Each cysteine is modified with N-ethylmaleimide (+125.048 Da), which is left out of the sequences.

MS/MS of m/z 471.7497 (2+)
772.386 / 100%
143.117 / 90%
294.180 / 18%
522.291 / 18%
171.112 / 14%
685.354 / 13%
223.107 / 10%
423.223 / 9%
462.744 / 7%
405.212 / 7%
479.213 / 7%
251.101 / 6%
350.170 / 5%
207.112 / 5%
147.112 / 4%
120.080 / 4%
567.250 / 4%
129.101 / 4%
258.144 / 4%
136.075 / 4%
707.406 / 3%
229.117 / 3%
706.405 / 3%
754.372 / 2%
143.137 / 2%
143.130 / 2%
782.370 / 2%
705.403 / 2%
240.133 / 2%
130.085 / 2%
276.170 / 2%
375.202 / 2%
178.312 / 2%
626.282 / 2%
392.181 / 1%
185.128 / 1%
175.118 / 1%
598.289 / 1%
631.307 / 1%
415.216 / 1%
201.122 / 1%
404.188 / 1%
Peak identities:
y1: 147.11
y2: 294.18
y3: 423.22
y4: 522.29
y5: 685.35
y6: 772.39
b2: 171.11
b3: 258.14
y1-H2O: 129.10
y1-NH3: 130.09
y2-H2O: 276.17
y3-H2O: 405.21
y6-H2O: 754.37
b3-H2O: 240.13
b6-H2O: 631.31
a2: 143.12
precursor-H2O²⁺: 462.74
internal-IS: 201.12
internal-SY-CO: 223.11
internal-VE: 229.12
internal-SY: 251.10
internal-SYV: 350.17
internal-YVE: 392.18
internal-SYVE: 479.21
imm. F: 120.08
imm. Y: 136.08
Peptide candidates:
1. GISYVEFK	99%
Mods: none
Chemical formula: C45H67N9O13
Monoisotopic mass: 941.4858 Da
Mass error: -1.0 ppm
Matched intensity: 91%
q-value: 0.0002
Precursor neutral mass: 941.485 Da
Residues the ladder does not order: G1-I2

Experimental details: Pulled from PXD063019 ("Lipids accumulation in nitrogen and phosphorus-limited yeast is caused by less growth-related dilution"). Species in the dataset: Yarrowia lipolytica and Rhodotorula toruloides. Digestion was done with trypsin. Fragmentation mode: HCD.